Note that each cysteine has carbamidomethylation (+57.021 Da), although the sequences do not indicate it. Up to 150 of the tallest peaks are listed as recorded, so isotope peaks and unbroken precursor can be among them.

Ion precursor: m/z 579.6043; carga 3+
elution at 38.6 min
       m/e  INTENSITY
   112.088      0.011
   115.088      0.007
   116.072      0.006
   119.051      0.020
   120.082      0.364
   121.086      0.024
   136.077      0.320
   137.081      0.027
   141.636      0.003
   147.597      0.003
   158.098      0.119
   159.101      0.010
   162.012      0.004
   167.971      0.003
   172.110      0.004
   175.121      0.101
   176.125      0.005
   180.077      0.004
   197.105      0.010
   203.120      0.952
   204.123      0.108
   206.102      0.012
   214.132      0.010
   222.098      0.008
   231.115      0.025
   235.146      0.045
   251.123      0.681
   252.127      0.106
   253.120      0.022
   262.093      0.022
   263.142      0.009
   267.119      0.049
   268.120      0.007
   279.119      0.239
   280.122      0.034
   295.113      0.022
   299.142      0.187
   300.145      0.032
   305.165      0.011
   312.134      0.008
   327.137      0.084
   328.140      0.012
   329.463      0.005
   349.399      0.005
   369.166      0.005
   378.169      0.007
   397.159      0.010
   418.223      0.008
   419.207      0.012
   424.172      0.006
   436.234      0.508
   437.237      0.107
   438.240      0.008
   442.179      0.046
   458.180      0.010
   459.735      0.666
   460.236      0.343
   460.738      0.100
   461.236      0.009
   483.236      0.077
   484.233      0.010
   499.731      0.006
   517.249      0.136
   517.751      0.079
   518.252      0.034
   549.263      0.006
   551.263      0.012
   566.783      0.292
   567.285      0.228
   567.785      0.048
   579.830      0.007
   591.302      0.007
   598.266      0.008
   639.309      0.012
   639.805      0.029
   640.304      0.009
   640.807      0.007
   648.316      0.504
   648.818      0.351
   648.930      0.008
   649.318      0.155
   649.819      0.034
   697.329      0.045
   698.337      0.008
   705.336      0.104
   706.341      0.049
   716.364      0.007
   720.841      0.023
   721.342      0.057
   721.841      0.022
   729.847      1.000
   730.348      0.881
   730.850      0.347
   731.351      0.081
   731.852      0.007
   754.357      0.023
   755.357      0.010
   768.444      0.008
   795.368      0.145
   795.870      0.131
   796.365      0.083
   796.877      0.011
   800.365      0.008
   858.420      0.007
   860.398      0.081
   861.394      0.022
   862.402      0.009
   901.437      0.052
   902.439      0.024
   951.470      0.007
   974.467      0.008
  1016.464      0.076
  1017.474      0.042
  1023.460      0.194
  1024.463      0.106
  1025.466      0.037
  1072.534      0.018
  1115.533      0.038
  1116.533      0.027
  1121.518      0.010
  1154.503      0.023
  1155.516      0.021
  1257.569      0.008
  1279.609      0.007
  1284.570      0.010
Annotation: 729.847 y13^2, 730.348 y13^2 M+1, 251.123 a2, 459.735 y9^2, 436.234 y4, 648.316 y6, 120.082 imm(F), 730.850 y13^2 M+2, 460.236 y9^2 M+1, 136.077 imm(Y), 566.783 y11^2, 279.119 b2, 567.285 y11^2 M+1, 299.142 internal YY-CO, 649.318 y6 M+1, 795.368 y14^2, 517.249 y10^2, 795.870 y14^2 M+1, 437.237 y4 M+1, 252.127 a2 M+1, 705.336 y7, 175.121 y1, 460.738 y9^2 M+2, 327.137 internal YY, 796.365 y14^2 M+2, 731.351 y13^2 M+3, 517.751 y10^2 M+1, 1016.464 y10-NH3, 901.437 y9-NH3, 706.341 y7 M+1, 267.119 internal MY-CO, 567.785 y11^2 M+2, 442.179 b3, 235.146 internal YV-CO, 1017.474 y10-NH3 M+1, 1115.533 y11-NH3, 518.252 y10^2 M+2, 280.122 b2 M+1, 300.145 internal YY-CO M+1, 639.805 y12-NH3^2, 1116.533 y11-NH3 M+1, 137.081 imm(Y) M+1, 902.439 y9-NH3 M+1, 121.086 imm(F) M+1, 720.841 y13-H2O^2, 295.113 internal MY, 419.207 y4-NH3, 639.309 y12-H2O^2, 328.140 internal YY M+1, 551.263 y5, 305.165 y2-NH3, 112.088 imm(R-NH3), 458.180 internal MYY, 214.132 internal GR, 640.304 y12-NH3^2 M+1, 461.236 y9^2 M+3, 263.142 internal YV, 418.223 y4-H2O, 438.240 y4 M+2, 378.169 internal YVD, 640.807 y12-NH3^2 M+2, 268.120 internal MY-CO M+1, 424.172 b3-H2O, 176.125 y1 M+1
Putative peptide: FMYYVDGRGPDGGFR, probability 0.99
Modifications: none
Elemental formula: C79H109N21O22S
Error: +7.7 ppm
Explained intensity: 77%
Bonds covered: 11 of 14
Source protein: Toll/interleukin-1 receptor domain-containing adapter protein (TIRAP, P58753)
Precursor neutral mass: 1735.791 Da

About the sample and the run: Sampled organism(s): Homo sapiens. Digestion protease: trypsin. Dissociation method: HCD.